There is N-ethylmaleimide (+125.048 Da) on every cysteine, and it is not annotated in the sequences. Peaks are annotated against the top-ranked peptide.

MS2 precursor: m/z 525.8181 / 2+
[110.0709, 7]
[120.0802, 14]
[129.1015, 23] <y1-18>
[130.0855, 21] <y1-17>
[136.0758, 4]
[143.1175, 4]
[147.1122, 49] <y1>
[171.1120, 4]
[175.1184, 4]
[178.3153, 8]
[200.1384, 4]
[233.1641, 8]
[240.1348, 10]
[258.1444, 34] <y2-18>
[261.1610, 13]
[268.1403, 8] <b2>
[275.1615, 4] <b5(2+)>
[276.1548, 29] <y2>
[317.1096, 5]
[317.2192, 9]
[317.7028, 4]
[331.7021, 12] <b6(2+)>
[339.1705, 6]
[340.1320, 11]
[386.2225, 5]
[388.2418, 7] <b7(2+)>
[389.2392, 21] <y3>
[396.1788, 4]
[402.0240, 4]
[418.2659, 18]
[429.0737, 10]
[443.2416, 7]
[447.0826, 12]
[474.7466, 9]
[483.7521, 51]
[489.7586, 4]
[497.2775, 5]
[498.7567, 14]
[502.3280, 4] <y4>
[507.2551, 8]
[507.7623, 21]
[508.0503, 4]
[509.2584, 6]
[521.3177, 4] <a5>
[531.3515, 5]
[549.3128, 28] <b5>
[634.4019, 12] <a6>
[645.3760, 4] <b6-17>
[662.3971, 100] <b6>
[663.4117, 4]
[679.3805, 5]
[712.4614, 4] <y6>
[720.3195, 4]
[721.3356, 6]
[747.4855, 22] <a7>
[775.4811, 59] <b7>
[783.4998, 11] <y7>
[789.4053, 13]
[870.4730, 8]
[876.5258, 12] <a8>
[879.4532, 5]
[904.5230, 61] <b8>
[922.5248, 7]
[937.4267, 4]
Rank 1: (pyro)-QRAPIIIEK (99%)
Molecular formula: C48H83N13O13; Explained intensity: 60%; Bonds covered: 6 of 8; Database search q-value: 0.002; Order taken from the database: Q1-R2, P4-I5

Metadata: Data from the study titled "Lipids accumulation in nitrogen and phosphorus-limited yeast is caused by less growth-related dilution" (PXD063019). Species listed for the study: Yarrowia lipolytica and Rhodotorula toruloides. Protease: trypsin. Dissociation method: HCD.